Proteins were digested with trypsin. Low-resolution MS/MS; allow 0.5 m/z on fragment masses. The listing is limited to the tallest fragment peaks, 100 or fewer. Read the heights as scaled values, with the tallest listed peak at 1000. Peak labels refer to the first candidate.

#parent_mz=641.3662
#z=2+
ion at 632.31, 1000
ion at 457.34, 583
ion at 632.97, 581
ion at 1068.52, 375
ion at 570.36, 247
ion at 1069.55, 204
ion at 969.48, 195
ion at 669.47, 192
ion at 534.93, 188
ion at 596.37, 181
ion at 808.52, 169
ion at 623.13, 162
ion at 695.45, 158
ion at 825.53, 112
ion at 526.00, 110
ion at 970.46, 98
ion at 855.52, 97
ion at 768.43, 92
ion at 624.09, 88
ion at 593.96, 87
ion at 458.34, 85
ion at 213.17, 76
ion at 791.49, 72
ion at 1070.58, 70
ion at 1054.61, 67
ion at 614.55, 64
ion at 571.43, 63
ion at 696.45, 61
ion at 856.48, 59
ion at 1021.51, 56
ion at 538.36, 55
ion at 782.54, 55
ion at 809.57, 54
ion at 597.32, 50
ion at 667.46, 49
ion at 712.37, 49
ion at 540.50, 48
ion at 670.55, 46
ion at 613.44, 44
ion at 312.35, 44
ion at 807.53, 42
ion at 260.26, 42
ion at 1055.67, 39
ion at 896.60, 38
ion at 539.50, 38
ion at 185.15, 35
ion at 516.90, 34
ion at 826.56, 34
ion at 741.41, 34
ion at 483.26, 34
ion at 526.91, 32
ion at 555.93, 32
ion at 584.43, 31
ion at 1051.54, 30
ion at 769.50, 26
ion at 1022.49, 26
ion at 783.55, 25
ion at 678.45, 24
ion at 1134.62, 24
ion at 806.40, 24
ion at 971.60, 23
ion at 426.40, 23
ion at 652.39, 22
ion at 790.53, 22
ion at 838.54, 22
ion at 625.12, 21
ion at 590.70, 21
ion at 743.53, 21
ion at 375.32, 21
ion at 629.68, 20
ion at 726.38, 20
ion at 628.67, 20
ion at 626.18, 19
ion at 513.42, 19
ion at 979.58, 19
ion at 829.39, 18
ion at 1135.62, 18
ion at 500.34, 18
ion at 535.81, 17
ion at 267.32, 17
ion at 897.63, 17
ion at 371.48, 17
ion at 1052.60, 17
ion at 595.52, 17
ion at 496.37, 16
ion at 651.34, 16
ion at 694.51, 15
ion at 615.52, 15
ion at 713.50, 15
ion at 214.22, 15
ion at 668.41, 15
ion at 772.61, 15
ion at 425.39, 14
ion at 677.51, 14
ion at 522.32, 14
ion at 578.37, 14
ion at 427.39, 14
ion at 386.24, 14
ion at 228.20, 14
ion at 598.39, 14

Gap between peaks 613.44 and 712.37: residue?
Gap 98.93: valine (V), residue mass 99.07.

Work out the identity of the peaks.
ion	m/z
y5	457.34
y6	570.36
y7	669.47
y8	782.54
y9	896.60
y11	1054.61
b6	613.44
b7	712.37
b8	825.53
y7-NH3	652.39
b5-NH3	483.26
b6-NH3	596.37
b7-NH3	695.45
b8-H2O	807.53
b8-NH3	808.52
parent-H2O++	632.31
y5 M+1	458.34
y6 M+1	571.43
b6-NH3 M+1	597.32
y7 M+1	670.55
b7-NH3 M+1	696.45
b7 M+1	713.50
y8 M+1	783.55
b8-NH3 M+1	809.57
b8 M+1	826.56
y9 M+1	897.63
y11 M+1	1055.67

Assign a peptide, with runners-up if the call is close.
QVGTNLVIPGGAR (secure)